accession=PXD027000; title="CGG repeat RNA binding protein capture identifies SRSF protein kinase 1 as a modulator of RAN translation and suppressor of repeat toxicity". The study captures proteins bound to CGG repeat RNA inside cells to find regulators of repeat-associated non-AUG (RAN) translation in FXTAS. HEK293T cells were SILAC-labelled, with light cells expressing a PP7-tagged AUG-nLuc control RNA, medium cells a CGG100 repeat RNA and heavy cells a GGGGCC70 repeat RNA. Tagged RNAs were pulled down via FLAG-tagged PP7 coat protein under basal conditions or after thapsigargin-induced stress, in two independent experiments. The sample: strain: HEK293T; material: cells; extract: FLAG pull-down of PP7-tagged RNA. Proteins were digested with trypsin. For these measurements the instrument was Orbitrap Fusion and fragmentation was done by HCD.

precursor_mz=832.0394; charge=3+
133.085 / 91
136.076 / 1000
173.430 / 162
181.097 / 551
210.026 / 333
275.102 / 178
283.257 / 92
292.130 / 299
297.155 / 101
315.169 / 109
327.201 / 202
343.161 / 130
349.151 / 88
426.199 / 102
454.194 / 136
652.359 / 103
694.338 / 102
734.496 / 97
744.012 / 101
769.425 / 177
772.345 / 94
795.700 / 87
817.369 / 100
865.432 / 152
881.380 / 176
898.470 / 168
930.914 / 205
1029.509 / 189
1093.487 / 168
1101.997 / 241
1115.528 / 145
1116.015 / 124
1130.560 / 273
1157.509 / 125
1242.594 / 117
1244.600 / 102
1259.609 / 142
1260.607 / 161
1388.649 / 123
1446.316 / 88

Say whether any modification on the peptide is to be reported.
Yes (a SILAC label on K20 and a SILAC label on K21).

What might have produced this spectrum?
- YQGDGIVEDEEETMENNEEK[+4.0251]K[+4.0251] (99%)

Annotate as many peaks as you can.
y2 (283.257); y6 (769.425); y7 (898.470); y8 (1029.509); y9 (1130.560); y10 (1259.609); y11 (1388.649); y14^2 (881.380); y15^2 (930.914); y19^2 (1101.997); b2 (292.130); b3 (349.151); y19-NH3^2 (1093.487); y20-NH3^2 (1157.509); b2-NH3 (275.102); internal-GDGI (343.161); imm(Y) (136.076); y10 isotope (1260.607)

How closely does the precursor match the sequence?
The calculated value is m/z 832.0386, and the resulting error is +0.9 ppm.

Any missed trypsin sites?
It has none.

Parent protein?
Bcl-2-associated transcription factor 1 (BCLAF1, Q9NYF8), residues 892 to 912.

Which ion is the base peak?
The annotation at m/z 136.076 is imm(Y), which stands for the immonium ion of tyrosine.